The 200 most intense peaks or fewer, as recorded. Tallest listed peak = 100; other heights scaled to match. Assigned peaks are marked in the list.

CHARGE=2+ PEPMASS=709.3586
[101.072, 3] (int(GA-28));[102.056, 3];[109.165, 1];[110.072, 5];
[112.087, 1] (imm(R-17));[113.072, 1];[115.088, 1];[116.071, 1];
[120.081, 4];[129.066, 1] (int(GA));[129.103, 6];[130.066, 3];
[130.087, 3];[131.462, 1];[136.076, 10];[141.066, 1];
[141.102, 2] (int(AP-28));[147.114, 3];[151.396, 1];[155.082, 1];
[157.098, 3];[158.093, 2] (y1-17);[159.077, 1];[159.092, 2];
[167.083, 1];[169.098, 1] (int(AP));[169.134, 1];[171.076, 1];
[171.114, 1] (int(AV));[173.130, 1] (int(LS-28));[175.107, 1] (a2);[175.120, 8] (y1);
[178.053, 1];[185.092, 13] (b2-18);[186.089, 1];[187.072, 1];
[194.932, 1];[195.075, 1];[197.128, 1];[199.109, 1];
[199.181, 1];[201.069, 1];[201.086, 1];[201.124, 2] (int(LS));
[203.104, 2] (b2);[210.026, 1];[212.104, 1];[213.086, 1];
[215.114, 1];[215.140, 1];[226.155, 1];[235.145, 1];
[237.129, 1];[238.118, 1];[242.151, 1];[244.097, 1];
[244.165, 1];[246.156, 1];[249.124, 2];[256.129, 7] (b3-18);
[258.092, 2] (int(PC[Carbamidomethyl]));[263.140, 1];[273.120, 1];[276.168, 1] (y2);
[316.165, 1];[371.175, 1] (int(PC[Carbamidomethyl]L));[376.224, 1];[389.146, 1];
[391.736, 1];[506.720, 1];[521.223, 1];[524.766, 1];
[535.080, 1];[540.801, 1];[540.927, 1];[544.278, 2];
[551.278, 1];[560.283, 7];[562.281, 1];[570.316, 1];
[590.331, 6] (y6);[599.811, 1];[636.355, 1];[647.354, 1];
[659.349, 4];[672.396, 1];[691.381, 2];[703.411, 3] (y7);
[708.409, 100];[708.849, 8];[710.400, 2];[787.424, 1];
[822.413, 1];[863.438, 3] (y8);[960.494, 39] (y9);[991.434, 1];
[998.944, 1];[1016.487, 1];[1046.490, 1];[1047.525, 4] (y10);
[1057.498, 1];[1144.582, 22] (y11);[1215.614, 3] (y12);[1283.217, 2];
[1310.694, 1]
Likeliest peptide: TTAPSPC[Carbamidomethyl]LSGAVTR (confidence 99%)
PTMs: carbamidomethylation on C7
Chemical formula: C58H100N18O21S
Monoisotopic mass: 1416.7031 Da
Intensity explained: 38%
Cleavages seen: 9 of 13
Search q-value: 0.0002
Source protein: Calmodulin (Tb09.211.4820, Q38D28)
Protein positions: 278-291
Neutral mass: 1416.703 Da
Order not shown by the fragments: S9-V12

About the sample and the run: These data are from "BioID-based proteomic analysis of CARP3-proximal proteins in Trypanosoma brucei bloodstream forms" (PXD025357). The sample was prepared from Trypanosoma brucei. Sample details: material: cells; time: bloodstream form. Proteolysis: trypsin. Spectra from Q Exactive. Where isotope peaks gave a fragment's charge, it was converted to its singly charged m/z.